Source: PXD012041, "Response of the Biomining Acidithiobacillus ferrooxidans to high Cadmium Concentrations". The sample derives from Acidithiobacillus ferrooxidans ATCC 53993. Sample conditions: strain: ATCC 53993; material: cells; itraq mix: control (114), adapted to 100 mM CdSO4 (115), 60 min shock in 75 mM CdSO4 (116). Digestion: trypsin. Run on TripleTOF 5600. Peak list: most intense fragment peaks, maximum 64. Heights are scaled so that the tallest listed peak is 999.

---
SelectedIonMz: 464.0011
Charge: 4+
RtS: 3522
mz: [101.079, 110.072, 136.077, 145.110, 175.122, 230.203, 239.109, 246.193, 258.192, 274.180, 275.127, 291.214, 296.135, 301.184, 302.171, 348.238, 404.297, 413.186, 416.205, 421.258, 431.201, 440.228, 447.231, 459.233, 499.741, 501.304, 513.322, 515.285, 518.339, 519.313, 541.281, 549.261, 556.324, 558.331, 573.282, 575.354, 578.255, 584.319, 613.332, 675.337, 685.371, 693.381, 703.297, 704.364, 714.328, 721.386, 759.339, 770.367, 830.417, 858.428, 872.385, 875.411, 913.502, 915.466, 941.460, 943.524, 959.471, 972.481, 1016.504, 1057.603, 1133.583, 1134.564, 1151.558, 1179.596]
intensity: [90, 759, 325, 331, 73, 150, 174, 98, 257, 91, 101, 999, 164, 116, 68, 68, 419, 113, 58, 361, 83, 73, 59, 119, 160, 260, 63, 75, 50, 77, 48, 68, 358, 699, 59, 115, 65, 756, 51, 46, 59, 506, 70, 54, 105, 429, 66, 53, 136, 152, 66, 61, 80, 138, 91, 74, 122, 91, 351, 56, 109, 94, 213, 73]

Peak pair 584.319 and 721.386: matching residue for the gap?
Peak-to-peak difference 137.067; matches histidine (H), residue mass 137.059.

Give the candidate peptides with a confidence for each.
* (itraq4)-IYYHHTGYVGNLK(itraq4) (confidence 99%)

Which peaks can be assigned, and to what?
110.072 Imm-H, 136.077 Imm-Y, 145.110 cleaved tag, 258.192 b1, 291.214 y1, 296.135 internal HTG, 404.297 y2, 421.258 b2, 518.339 y3, 556.324 a3, 558.331 y4-NH3, 575.354 y4, 584.319 b3, 693.381 a4, 721.386 b4, 858.428 b5, 941.460 b6-H2O, 959.471 b6, 1016.504 b7

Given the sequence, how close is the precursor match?
The m/z calculates to 464.0042, so the error is -6.6 ppm.

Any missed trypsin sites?
None.